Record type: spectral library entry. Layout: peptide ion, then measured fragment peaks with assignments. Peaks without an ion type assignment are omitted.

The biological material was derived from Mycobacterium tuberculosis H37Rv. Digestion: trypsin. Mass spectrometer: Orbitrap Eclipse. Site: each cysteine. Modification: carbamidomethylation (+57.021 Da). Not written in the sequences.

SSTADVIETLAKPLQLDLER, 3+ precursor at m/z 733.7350
-----
#1 147.076:8 <a2>
#2 175.119:13 <y1>
#3 200.140:9 <AK internal>
#4 258.109:14 <b3-H2O>
#5 270.109:8 <TAD-H2O internal>
#6 288.120:11 <TAD internal>
#7 417.248:10 <y3>
#8 462.185:8 <b5>
#9 492.276:8 <y8++>
#10 547.324:9 <y9-H2O++>
#11 556.330:9 <y9++>
#12 698.916:16 <y12++>
#13 763.432:32 <y13++>
#14 773.425:8 <y6>
#15 819.979:41 <y14++>
#16 869.508:14 <y15++>
#17 927.026:43 <y16++>
#18 962.541:19 <y17++>
#19 983.552:100 <y8>
#20 1013.061:14 <b19++>
#21 1111.643:18 <y9>
#22 1182.674:26 <y10>
-----
Confidence in the match: 99%

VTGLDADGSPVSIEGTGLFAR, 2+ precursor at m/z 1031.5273
-----
#1 173.128:4 <a2>
#2 175.118:7 <y1>
#3 201.122:6 <b2>
#4 240.133:19 <b3-H2O>
#5 246.155:3 <y2>
#6 258.144:4 <b3>
#7 272.159:4 <TGL internal>
#8 286.139:6 <GLD internal>
#9 302.098:3 <DAD internal>
#10 387.187:10 <TGLD internal>
#11 393.223:6 <y3>
#12 468.244:4 <b5-H2O>
#13 486.256:5 <b5>
#14 539.281:3 <b6-H2O>
#15 563.330:7 <y5>
#16 623.847:3 <y12++>
#17 664.375:3 <y6>
#18 721.399:22 <y7>
#19 798.365:5 <b9-H2O>
#20 816.375:4 <b9>
#21 850.442:23 <y8>
#22 963.528:11 <y9>
#23 1050.558:32 <y10>
#24 1149.623:4 <y11>
#25 1229.658:4 <y12-NH3>
#26 1246.680:100 <y12>
#27 1333.708:12 <y13>
#28 1390.733:24 <y14>
#29 1505.752:9 <y15>
-----
Confidence in the match: 99%

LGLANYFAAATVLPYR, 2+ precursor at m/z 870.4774
-----
#1 120.081:20 <F immonium>
#2 136.076:11 <Y immonium>
#3 242.150:8 <GLA internal>
#4 284.198:17 <b3>
#5 315.166:8 <AAAT internal>
#6 435.237:32 <y3>
#7 452.251:22 <b5-NH3>
#8 548.319:15 <y4>
#9 615.316:10 <b6-NH3>
#10 748.438:18 <y6>
#11 819.477:27 <y7>
#12 890.510:45 <y8>
#13 961.544:75 <y9>
#14 1108.615:100 <y10>
#15 1271.675:38 <y11>
#16 1385.725:31 <y12>
-----
Confidence in the match: 99%

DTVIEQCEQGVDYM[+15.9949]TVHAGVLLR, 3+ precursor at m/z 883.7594
-----
#1 175.119:28 <y1>
#2 185.165:23 <VI-CO internal>
#3 199.071:21 <b2-H2O>
#4 213.160:20 <VI internal>
#5 217.082:20 <b2>
#6 298.140:100 <b3-H2O>
#7 316.151:39 <b3>
#8 365.195:23 <VHAG internal>
#9 429.233:23 <b4>
#10 557.377:23 <y5>
#11 628.417:27 <y6>
#12 765.474:63 <y7>
#13 773.906:37 <y14++>
#14 982.482:28 <y17++>
#15 1037.984:20 <y18-NH3++>
#16 1046.506:36 <y18++>
#17 1102.513:17 <y19-NH3++>
#18 1111.026:24 <y19++>
#19 1111.529:36 <y19++ M+1>
#20 1390.723:25 <y12>
-----
Confidence in the match: 99%